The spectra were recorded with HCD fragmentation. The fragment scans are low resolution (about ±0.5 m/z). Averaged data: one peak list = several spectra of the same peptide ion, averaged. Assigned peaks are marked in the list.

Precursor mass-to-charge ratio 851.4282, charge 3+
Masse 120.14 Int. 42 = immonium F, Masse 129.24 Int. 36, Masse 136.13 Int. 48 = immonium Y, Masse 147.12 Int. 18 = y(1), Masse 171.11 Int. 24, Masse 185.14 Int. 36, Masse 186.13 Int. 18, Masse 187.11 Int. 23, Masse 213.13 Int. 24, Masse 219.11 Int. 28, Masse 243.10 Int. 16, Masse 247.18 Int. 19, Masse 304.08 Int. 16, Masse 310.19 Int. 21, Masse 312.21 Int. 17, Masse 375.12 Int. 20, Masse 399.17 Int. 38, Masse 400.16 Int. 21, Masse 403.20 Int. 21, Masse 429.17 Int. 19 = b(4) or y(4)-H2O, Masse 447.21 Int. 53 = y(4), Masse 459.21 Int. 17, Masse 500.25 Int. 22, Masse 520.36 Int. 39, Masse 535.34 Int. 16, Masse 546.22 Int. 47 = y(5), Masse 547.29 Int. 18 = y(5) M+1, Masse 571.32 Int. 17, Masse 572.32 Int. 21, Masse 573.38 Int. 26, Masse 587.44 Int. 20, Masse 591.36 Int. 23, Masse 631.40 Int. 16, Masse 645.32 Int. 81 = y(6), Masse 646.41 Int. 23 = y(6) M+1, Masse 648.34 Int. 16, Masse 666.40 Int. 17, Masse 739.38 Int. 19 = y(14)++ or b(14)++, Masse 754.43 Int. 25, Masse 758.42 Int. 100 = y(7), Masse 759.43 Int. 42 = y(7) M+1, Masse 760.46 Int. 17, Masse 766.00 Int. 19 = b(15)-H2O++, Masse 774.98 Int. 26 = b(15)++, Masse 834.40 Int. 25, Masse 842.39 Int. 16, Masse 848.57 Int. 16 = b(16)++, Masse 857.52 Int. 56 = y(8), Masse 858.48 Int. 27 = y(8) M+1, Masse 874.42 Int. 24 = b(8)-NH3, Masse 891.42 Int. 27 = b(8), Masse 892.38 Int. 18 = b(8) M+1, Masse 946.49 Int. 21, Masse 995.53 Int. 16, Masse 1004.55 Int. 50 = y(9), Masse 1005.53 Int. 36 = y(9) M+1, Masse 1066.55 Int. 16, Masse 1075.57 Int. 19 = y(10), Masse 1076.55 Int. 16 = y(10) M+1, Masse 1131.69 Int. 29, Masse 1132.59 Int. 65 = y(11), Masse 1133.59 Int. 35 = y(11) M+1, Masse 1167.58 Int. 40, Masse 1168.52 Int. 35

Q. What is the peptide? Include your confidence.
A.
* GKNEPTYTPSVDMGAFVIVVNADK | firm

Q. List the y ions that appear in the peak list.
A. y1, y4, y5, y6, y7, y8, y9, y10 and y11.

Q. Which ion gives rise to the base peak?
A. The identity of the m/z 758.42 peak is y(7): the last 7 residues (IVVNADK), charge 1+.